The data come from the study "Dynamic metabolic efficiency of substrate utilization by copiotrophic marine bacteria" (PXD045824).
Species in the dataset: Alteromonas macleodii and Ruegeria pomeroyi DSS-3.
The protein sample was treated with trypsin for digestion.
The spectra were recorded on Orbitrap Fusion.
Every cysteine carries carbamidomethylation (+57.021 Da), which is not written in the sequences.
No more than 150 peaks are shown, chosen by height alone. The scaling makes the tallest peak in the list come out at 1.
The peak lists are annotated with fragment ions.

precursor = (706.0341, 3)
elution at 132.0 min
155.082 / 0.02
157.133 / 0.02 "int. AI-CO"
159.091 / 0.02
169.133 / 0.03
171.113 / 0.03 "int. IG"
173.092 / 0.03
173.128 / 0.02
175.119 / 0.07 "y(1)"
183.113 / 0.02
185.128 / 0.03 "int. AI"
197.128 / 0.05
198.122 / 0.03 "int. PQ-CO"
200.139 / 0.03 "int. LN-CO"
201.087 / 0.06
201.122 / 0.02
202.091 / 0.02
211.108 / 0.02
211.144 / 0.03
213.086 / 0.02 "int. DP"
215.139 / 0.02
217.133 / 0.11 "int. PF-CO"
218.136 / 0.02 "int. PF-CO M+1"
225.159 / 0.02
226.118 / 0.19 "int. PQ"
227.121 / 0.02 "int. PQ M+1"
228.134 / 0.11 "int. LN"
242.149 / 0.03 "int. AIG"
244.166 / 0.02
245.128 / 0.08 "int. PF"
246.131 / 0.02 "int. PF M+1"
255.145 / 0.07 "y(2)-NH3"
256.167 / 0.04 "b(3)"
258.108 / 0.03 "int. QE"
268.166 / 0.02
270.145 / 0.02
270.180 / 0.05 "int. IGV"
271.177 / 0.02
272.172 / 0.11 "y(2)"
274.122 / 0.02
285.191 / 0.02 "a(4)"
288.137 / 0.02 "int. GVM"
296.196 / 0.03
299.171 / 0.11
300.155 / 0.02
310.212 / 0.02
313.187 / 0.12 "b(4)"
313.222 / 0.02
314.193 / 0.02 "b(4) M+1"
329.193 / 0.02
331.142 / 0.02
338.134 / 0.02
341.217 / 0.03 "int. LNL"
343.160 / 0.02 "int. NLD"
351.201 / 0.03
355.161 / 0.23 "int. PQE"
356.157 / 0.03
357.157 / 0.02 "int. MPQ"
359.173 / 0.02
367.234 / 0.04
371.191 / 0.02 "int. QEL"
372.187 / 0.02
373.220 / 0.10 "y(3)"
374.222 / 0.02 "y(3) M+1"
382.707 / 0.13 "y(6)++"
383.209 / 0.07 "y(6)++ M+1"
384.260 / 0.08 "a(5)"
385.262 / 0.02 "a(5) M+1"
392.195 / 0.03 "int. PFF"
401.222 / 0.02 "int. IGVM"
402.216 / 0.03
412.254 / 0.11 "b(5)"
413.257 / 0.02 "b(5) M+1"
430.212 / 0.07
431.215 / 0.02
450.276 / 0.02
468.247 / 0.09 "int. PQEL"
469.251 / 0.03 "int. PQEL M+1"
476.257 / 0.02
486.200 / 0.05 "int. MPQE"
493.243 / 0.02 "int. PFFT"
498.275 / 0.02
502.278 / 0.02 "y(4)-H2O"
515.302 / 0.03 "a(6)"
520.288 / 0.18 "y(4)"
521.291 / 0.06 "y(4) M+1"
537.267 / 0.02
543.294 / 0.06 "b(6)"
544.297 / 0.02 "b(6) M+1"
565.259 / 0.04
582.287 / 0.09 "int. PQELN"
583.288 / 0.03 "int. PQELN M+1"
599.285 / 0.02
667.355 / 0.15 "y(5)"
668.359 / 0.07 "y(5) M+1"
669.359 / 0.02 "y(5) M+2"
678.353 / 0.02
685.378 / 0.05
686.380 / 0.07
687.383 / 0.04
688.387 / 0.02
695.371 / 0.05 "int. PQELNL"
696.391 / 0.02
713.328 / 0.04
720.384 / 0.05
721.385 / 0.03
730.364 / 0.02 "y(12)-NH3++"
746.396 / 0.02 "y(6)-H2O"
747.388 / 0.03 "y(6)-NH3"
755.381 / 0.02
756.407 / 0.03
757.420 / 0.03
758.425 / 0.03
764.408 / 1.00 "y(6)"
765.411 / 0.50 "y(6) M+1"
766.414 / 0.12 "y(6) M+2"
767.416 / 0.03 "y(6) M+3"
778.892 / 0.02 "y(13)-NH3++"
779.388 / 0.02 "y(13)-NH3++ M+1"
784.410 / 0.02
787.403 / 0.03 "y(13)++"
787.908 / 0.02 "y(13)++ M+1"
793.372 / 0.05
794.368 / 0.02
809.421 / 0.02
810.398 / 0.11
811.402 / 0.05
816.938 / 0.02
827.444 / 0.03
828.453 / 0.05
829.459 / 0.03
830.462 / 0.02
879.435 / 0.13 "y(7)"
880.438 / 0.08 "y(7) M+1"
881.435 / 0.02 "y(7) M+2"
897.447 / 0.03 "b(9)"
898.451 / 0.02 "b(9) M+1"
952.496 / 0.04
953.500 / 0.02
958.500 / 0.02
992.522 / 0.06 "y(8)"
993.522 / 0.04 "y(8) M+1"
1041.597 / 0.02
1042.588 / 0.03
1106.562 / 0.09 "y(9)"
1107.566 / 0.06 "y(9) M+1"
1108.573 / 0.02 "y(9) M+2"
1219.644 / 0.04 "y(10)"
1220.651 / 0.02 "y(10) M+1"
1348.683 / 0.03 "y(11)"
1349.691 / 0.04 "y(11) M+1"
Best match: AAIGVMPQELNLDPFFTPR
Confidence in the match: secure
Runners-up: nothing close
Modifications: none; Molecular formula: C97H150N24O27S; Error: -0.9 ppm; Bond coverage: 15 of 18; Measured neutral mass: 2115.080 Da; Residues the ladder does not order: A1-I3, P7-Q8